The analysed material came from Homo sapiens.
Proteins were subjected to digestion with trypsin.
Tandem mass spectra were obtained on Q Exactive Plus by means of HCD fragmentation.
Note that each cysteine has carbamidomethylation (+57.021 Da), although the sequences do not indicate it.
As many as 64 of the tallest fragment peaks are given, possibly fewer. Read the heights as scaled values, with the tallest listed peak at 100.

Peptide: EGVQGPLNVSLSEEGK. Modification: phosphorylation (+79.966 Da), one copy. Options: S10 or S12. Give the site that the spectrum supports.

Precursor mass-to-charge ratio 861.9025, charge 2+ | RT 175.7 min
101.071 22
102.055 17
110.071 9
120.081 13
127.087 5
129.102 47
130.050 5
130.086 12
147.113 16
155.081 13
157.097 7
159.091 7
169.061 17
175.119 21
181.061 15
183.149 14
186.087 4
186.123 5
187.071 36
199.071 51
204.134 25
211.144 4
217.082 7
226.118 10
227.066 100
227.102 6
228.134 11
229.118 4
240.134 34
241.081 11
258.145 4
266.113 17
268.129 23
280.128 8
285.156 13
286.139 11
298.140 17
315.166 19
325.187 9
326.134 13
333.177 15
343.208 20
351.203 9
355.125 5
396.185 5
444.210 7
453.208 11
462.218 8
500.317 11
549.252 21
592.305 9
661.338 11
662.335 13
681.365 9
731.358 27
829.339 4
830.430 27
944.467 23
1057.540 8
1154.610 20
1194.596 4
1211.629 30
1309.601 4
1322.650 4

Modification at S10 explains y5+ at 549.252 and y6+ at 662.335; modification at S12 does not. The peptide is EGVQGPLNVS[+79.9663]LSEEGK; the site is S10.

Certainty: 0.99
Marked peaks: 199.071 [int SE-H2O]; 129.102 [y1-H2O+]; 187.071 [b2+]; 1211.629 [y12-H3PO4+]; 830.430 [y8-H3PO4+]; 731.358 [y7-H3PO4+]; 204.134 [y2+]; 944.467 [y9-H3PO4+]; 268.129 [b3-H2O+]; 101.071 [immonium Q]; 549.252 [y5+]; 1154.610 [y11-H3PO4+]; 315.166 [y3-H2O+]; 169.061 [b2-H2O+]; 102.055 [a1+]; 147.113 [y1+]; 333.177 [y3+]; 183.149 [int PL-CO]; 155.081 [int GP]; 662.335 [y6+]; 285.156 [int GVQ]; 130.086 [y1-NH3+]; 286.139 [b3+]; 453.208 [b5-H2O+]; 228.134 [int VQ]; 325.187 [int PLN]; 462.218 [y4+]; 444.210 [y4-H2O+]; 157.097 [int GV]; 217.082 [int SE]; 186.123 [y2-H2O+]; 127.087 [int GP-CO]; 396.185 [b4-H2O+]; 829.339 [y7+]; 1309.601 [y12+]; 258.145 [a3+]; 186.087 [int QG]; 211.144 [int PL]